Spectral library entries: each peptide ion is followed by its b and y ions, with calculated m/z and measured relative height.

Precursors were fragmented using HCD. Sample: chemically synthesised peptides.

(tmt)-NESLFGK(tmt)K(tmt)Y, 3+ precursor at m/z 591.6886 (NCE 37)
```
182.081 / 5 y1
344.213 / 66 b1
448.802 / 6 y3^2+
473.256 / 96 b2
477.313 / 40 y4^2+
539.339 / 68 y2
550.847 / 48 y5^2+
560.288 / 93 b3
607.389 / 31 y6^2+
617.863 / 33 b7^2+
650.905 / 100 y7^2+
673.372 / 86 b4
715.426 / 63 y8^2+
796.492 / 36 b8^2+
820.440 / 55 b5
877.462 / 16 b6
896.597 / 7 y3
953.618 / 48 y4
1100.687 / 32 y5
1213.771 / 5 y6
1300.803 / 10 y7
```

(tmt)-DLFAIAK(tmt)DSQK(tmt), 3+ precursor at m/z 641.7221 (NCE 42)
```
345.197 / 100 b1
376.276 / 34 y1
458.281 / 42 b2
504.334 / 10 y2
532.329 / 7 y5^2+
567.848 / 14 y6^2+
591.366 / 52 y3
605.350 / 45 b3
609.387 / 5 b7^2+
624.390 / 10 y7^2+
659.908 / 14 y8^2+
666.900 / 25 b8^2+
676.387 / 50 b4
706.393 / 22 y4
710.416 / 3 b9^2+
733.443 / 9 y9^2+
774.445 / 3 b10^2+
789.471 / 23 b5
789.985 / 9 y10^2+
860.508 / 11 b6
1063.651 / 6 y5
1134.688 / 6 y6
1247.772 / 2 y7
1318.809 / 2 y8
```

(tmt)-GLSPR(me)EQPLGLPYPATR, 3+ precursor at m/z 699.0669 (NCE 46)
```
175.119 / 97 y1
222.632 / 3 y4^2+
276.167 / 6 y2
287.192 / 23 b1
347.204 / 6 y3
377.742 / 14 b5^2+
400.276 / 39 b2
442.264 / 6 b6^2+
444.257 / 39 y4
487.308 / 100 b3
506.293 / 30 b7^2+
554.819 / 9 b8^2+
607.320 / 10 y5
611.361 / 13 b9^2+
639.872 / 94 b10^2+
696.414 / 41 b11^2+
704.373 / 52 y6
744.940 / 13 b12^2+
754.477 / 3 b5
804.946 / 5 y14^2+
817.457 / 4 y7
874.478 / 17 y8
883.520 / 9 b6
987.562 / 5 y9
1011.578 / 4 b7
1084.615 / 23 y10
1278.737 / 9 b10
1391.821 / 4 b11
```

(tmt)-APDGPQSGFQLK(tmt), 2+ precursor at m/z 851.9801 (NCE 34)
```
301.207 / 100 b1
376.276 / 46 y1
398.260 / 3 b2
489.360 / 25 y2
513.287 / 94 b3
567.329 / 3 y8^2+
570.308 / 11 b4
595.840 / 3 y9^2+
617.418 / 16 y3
701.880 / 16 y11^2+
764.487 / 6 y4
795.420 / 5 b6
821.508 / 16 y5
882.452 / 3 b7
908.540 / 14 y6
939.473 / 3 b8
1036.599 / 3 y7
1086.542 / 3 b9
1133.652 / 5 y8
1190.673 / 25 y9
1214.600 / 5 b10
1305.700 / 2 y10
1327.684 / 2 b11
1402.753 / 11 y11
```

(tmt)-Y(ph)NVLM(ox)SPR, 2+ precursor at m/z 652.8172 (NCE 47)
```
175.119 / 46 y1
272.172 / 87 y2
359.204 / 33 y3
473.200 / 34 b1
506.239 / 2 y4
587.243 / 100 b2
686.311 / 82 b3
799.395 / 25 b4
```

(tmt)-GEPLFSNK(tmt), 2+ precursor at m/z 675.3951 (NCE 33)
```
287.192 / 17 b1
376.276 / 18 y1
416.234 / 100 b2
467.782 / 5 y6^2+
490.319 / 11 y2
513.287 / 5 b3
577.351 / 21 y3
626.371 / 12 b4
724.419 / 14 y4
773.440 / 8 b5
837.503 / 2 y5
860.472 / 3 b6
934.556 / 37 y6
974.514 / 3 b7
1063.599 / 2 y7
```

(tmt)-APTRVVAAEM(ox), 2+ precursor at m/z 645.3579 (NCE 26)
```
166.053 / 19 y1
295.096 / 7 y2
301.207 / 53 b1
366.133 / 8 y3
427.276 / 12 b6^2+
437.170 / 8 y4
462.795 / 7 b7^2+
498.314 / 11 b8^2+
562.835 / 100 b9^2+
853.546 / 7 b6
989.508 / 65 y9
995.620 / 16 b8
1124.662 / 20 b9
```

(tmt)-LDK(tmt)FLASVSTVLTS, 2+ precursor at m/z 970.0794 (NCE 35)
```
106.050 / 2 y1
207.098 / 13 y2
343.254 / 9 b1
458.281 / 33 b2
617.384 / 91 b7^2+
666.918 / 80 b8^2+
710.434 / 100 b9^2+
760.958 / 94 b10^2+
793.430 / 4 y8
810.492 / 65 b11^2+
815.539 / 7 b3
867.034 / 22 b12^2+
917.558 / 6 b13^2+
962.608 / 13 b4
1075.692 / 9 b5
1146.729 / 11 b6
1233.761 / 11 b7
1332.829 / 6 b8
```